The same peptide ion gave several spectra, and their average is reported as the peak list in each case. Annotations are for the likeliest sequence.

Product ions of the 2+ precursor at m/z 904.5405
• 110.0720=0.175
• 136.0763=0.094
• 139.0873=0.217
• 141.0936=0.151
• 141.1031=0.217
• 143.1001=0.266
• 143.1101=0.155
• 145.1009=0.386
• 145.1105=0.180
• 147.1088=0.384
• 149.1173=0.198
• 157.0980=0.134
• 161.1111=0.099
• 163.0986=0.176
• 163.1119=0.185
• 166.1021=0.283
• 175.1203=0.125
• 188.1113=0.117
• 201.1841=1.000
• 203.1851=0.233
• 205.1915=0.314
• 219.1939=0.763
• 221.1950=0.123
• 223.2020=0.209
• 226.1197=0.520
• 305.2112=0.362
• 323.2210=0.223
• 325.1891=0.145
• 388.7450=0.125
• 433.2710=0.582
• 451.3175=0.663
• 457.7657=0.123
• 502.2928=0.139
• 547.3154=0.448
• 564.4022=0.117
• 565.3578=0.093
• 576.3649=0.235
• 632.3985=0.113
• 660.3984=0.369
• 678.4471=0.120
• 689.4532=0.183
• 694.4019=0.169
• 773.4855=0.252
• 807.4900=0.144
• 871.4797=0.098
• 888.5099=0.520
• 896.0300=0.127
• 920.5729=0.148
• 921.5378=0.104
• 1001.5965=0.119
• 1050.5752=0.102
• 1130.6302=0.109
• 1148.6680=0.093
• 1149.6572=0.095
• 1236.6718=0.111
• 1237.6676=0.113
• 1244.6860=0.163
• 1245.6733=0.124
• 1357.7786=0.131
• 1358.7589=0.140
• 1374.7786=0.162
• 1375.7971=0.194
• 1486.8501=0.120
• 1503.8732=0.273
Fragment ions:
whole tag 305.2112
b1 433.2710
y1 451.3175
b2 547.3154
y2 564.4022
a3 632.3985
b3 660.3984
y3 678.4471
b4 773.4855
y4 807.4900
b5-NH3 871.4797
b5 888.5099
precursor-NH3²⁺ 896.0300
y5 920.5729
b6 1001.5965
b7 1130.6302
b8 1244.6860
b8 isotope 1245.6733
b9 1357.7786
y9 1375.7971
Call: [iTRAQ8plex]-QNLLDIENLK[iTRAQ8plex] 99%
Explained intensity: 34%

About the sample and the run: The biological material was derived from Escherichia coli. Fragmentation was carried out by HCD.